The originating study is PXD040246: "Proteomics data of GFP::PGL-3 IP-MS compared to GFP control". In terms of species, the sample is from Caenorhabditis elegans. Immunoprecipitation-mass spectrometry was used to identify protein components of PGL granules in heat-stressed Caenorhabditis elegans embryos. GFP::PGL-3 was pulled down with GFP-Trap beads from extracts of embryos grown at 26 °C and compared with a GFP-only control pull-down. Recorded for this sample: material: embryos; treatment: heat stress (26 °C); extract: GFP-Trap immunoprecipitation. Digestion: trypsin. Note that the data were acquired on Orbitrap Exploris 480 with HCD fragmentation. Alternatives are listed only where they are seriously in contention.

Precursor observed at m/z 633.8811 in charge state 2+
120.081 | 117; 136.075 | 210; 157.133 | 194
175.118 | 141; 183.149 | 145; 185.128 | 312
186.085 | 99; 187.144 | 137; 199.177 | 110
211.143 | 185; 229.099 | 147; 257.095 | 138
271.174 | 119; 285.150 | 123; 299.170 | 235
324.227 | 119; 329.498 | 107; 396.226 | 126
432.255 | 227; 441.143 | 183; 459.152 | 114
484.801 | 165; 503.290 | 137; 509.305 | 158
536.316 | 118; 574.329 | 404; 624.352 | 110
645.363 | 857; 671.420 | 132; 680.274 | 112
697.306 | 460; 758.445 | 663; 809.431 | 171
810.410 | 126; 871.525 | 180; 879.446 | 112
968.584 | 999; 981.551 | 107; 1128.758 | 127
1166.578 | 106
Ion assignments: 175.118 (y1), 432.255 (y4), 503.290 (y5), 574.329 (y6), 645.363 (y7), 758.445 (y8), 871.525 (y9), 968.584 (y10), 484.801 (y10^2+), 185.128 (b2), 299.170 (b3), 396.226 (b4), 509.305 (b5), 157.133 (a2), 271.174 (a3), 183.149 (PL-CO internal), 186.085 (AN internal), 211.143 (PL internal), 324.227 (PLL internal)
Sequence: LANPLLAAAGLSR, probability 99%
Modified residues: none | Monoisotopic mass: 1265.7456 Da | Intensity explained: 64% | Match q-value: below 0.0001 | Protein: Protein transport protein sec16 (sec-16a.2, H2KZQ8) | Species: Caenorhabditis elegans | Order not shown by the fragments: L1-A2, G10-S12